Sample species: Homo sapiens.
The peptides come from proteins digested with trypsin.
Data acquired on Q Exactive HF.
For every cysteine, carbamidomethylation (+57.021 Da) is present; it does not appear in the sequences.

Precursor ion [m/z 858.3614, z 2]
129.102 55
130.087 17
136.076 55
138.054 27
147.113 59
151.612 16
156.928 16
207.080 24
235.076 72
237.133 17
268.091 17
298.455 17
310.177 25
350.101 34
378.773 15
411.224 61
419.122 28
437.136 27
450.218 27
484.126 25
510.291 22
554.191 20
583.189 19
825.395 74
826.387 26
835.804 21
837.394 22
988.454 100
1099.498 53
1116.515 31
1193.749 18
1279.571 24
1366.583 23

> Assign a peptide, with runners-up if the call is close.
* M[Oxidation]SDSYQYGEEVTYK (confidence 0.99)

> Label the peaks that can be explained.
129.102 = y1-H2O | 130.087 = y1-NH3 | 136.076 = Y immonium | 147.113 = y1 | 207.080 = a2 | 235.076 = b2 | 310.177 = y2 | 350.101 = b3 | 411.224 = y3 | 419.122 = b4-H2O | 437.136 = b4 | 510.291 = y4 | 825.395 = y7 | 988.454 = y8 | 1099.498 = y9-NH3 | 1116.515 = y9 | 1279.571 = y10

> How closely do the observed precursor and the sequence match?
By calculation the m/z is 858.3589, which means an error of +2.9 ppm.

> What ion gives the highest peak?
m/z 988.454 represents y8, namely the last 8 residues (YGEEVTYK), charge 1+.

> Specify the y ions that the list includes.
y1, y2, y3, y4, y7, y8, y9 and y10.

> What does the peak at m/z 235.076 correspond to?
The ion b2 gives the peak at m/z 235.076; it corresponds to the first 2 residues (MS), charge 1+.